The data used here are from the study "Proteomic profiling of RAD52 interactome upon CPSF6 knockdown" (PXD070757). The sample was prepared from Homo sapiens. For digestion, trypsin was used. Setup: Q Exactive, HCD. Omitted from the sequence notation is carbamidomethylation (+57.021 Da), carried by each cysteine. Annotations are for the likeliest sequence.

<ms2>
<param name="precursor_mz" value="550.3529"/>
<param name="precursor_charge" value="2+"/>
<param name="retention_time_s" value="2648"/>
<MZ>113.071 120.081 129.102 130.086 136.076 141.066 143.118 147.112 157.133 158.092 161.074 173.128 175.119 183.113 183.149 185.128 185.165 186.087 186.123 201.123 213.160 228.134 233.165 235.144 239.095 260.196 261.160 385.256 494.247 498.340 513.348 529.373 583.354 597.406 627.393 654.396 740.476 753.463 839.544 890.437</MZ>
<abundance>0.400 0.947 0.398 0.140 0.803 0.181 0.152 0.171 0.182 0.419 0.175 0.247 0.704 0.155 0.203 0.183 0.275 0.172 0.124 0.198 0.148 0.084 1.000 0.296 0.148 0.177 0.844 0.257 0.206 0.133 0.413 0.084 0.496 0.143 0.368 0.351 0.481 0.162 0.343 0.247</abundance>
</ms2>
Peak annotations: 175.119 [y1+], 513.348 [y4+], 627.393 [y5+], 740.476 [y6+], 839.544 [y7+], 261.160 [b2+], 158.092 [y1-NH3+], 233.165 [a2+], 185.165 [internal LV-CO], 213.160 [internal LV], 228.134 [internal LN], 120.081 [imm(F)]
Top candidate: FLVLNPIKR (prob. 99%)
PTMs: none; Molecular formula: C53H90N14O11; Calculated mass: 1098.6913 Da; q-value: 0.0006; Protein: MAP/microtubule affinity-regulating kinase 3 (MARK3, P27448); Location: 287-295; Species: Homo sapiens; Observed mass: 1098.691 Da
Probable co-eluting peptide: LAYVAPTIPR (2+, m/z 550.83): 185.128 [b2+], 385.256 [y3+], 583.354 [y5+], 654.396 [y6+], 753.463 [y7+]